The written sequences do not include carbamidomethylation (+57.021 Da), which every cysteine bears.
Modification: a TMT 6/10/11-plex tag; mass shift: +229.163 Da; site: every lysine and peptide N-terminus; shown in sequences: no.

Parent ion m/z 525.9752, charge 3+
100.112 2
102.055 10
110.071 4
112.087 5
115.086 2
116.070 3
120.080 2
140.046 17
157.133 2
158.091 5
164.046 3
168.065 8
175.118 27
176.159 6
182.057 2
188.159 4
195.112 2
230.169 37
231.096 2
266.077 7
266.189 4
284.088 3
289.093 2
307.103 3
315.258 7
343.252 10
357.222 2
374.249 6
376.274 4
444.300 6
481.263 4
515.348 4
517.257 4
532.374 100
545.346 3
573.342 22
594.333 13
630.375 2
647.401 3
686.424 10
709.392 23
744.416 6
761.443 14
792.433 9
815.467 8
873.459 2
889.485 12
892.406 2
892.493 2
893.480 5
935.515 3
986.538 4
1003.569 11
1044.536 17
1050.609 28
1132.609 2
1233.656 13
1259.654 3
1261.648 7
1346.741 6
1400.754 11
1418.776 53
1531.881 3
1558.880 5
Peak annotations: 175.118 [y_1] | 532.374 [y_2] | 647.401 [y_3] | 761.443 [y_4] | 1003.569 [y_6] | 1132.609 [y_7] | 1233.656 [y_8] | 343.252 [b_1] | 444.300 [b_2] | 573.342 [b_3] | 686.424 [b_4] | 815.467 [b_5] | 1044.536 [b_7] | 158.091 [y_1-NH3] | 515.348 [y_2-NH3] | 630.375 [y_3-NH3] | 744.416 [y_4-NH3] | 873.459 [y_5-NH3] | 986.538 [y_6-NH3] | 315.258 [a_1] | 545.346 [a_3] | 231.096 [int TE] | 102.055 [imm. E] | 112.087 [imm. R-NH3] | 230.169 [whole tag]
Candidate sequences:
#1 ITELENDKR (confidence 0.99)
Elemental formula: C62[13C]8H120N16[15N]2O22 | Theoretical neutral mass: 1574.9034 Da | Backbone bonds with an ion: 8 of 8 | Organism: Nematostella vectensis | Order not shown by the fragments: none

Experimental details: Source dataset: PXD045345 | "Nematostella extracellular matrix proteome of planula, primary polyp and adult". The origin of the sample is Nematostella vectensis. Experimental condition: material: decellularized mesoglea (extracellular matrix). Enzymatic digestion was performed using trypsin. The measurements were made on Q Exactive.